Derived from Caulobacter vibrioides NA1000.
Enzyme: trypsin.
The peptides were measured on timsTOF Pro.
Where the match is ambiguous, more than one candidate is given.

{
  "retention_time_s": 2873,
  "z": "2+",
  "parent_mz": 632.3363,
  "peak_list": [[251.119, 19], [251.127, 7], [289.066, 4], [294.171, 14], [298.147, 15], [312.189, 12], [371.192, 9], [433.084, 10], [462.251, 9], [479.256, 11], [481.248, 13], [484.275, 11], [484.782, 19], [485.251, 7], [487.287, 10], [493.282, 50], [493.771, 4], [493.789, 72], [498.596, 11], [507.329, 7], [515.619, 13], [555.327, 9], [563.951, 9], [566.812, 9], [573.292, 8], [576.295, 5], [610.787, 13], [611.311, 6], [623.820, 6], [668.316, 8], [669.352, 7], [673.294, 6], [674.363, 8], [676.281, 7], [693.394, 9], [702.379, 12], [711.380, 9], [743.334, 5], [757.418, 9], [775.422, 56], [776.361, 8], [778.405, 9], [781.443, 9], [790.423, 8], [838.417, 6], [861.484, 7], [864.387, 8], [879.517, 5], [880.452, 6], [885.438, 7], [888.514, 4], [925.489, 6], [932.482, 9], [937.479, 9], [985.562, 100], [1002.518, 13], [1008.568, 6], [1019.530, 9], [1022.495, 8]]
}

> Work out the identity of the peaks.
251.12 a2 | 312.19 internal PLT | 484.28 y9-H2O²⁺ | 493.28 y9²⁺ | 566.81 y10²⁺ | 623.82 precursor-NH3²⁺ | 674.36 y6 | 757.42 y7-H2O | 775.42 y7 | 888.51 y8 | 985.56 y9 | 1002.52 b9

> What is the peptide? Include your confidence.
MFPLTIEGLDK
Chance of being right: 0.99